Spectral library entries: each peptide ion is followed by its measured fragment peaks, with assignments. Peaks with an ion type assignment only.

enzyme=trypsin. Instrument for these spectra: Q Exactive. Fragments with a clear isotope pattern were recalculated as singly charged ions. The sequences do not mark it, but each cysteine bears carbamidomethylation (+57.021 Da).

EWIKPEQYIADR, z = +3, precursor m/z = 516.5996
101.071 18 imm Q
102.054 14 a1
136.074 100 imm Y
158.091 8 y1-NH3
159.090 11 imm W
175.117 79 y1
185.126 5 internal IA
199.106 16 internal PE-CO
226.152 12 internal KP
227.101 19 internal PE
242.184 4 internal IK
273.117 10 y2-NH3
288.131 10 a2
290.143 8 y2
298.115 13 b2-H2O
337.184 6 internal KPE-H2O
344.153 9 y3-NH3
355.156 20 internal PEQ
355.195 5 internal KPE
361.179 92 y3
383.196 5 y6^2
411.195 4 b3-H2O
474.262 63 y4
483.249 7 internal KPEQ
496.239 5 y8^2
551.773 7 y9-NH3^2
637.322 42 y5
748.348 11 y6-NH3
765.374 22 y6
894.419 5 y7
974.447 9 y8-NH3
991.462 28 y8
1119.570 19 y9
P(correct): 99%

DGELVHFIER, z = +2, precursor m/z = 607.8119
102.055 13 imm E
110.071 18 imm H
120.080 3 imm F
145.060 4 a2
158.092 2 y1-NH3
173.055 16 b2
175.118 24 y1
185.164 15 internal LV-CO
187.071 4 internal GE
213.159 5 internal LV
215.139 2 internal EL-CO
237.136 4 internal VH
243.133 6 internal EL
257.138 3 internal HF-CO
274.102 5 a3
284.087 6 b3-H2O
285.134 7 internal HF
300.154 5 internal GEL
302.097 57 b3
304.161 5 y2
384.199 3 internal VHF
387.188 3 a4
397.170 2 b4-H2O
415.181 14 b4
417.244 11 y3
512.779 2 y8-H2O^2
514.248 2 b5
527.258 2 internal HFIE
547.287 1 y4-NH3
564.312 33 y4
651.304 3 b6
684.346 3 y5-NH3
701.370 100 y5
798.371 2 b7
800.438 36 y6
913.521 15 y7
1099.587 7 y9
P(correct): 99%

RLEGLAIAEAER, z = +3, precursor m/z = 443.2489
102.055 13 imm E
112.087 5 imm R-NH3
143.117 2 internal GL-CO
157.108 3 y1-H2O
157.133 14 internal LA-CO
158.092 3 y1-NH3
171.113 2 internal GL
173.091 12 internal AE-CO
175.118 35 y1
185.128 5 internal LA
201.086 16 internal AE
272.123 3 internal AEA
287.134 6 y2-NH3
300.156 2 internal LEG
304.162 4 y2
358.172 6 y3-NH3
375.197 35 y3
399.234 6 b3
456.254 21 b4
486.229 5 y4-H2O
504.239 34 y4
541.344 20 a5
569.340 43 b5
575.276 78 y5
612.379 54 a6
640.374 100 b6
688.359 16 y6
725.463 11 a7
753.456 12 b7
P(correct): 99%

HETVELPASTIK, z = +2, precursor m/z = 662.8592
110.071 100 imm H
129.102 18 y1-H2O
130.086 19 y1-NH3
141.102 2 internal PA-CO
147.112 24 y1
169.096 5 internal PA
173.128 3 internal TV-CO
201.122 4 internal TV
238.118 7 internal PAS-H2O
239.113 36 a2
249.097 23 b2-H2O
256.129 5 internal PAS
260.195 8 y2
267.107 80 b2
330.162 4 internal ETV
342.197 2 internal VEL
361.241 4 y3
368.154 6 b3
439.218 5 b8^2
448.273 4 y4
449.207 5 b4-H2O
467.222 2 b4
596.262 7 b5
616.364 35 y6
654.345 7 precursor-NH3^2
691.343 3 b6-H2O
709.347 25 b6
729.444 8 y7
957.543 7 y9
1058.596 36 y10
1187.631 9 y11
P(correct): 99%

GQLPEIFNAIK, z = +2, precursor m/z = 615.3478
120.081 5 imm F
129.102 5 y1-H2O
130.086 5 y1-NH3
147.113 6 y1
158.091 2 a2
169.060 31 b2-NH3
183.148 2 internal LP-CO
186.087 100 b2
199.107 7 internal PE-CO
211.145 2 internal LP
227.102 16 internal PE
261.158 2 internal IF
262.119 3 internal FN
282.145 2 b3-NH3
299.171 8 b3
331.234 3 y3
333.156 6 internal FNA
340.186 8 internal LPE
445.275 4 y4
446.239 6 internal IFNA
487.251 2 internal PEIF
592.342 10 y5
601.295 2 internal PEIFN
606.844 2 precursor-NH3^2
672.329 7 internal PEIFNA
705.431 13 y6
785.407 2 b7
834.462 7 y7
931.523 61 y8
1044.598 3 y9
P(correct): 99%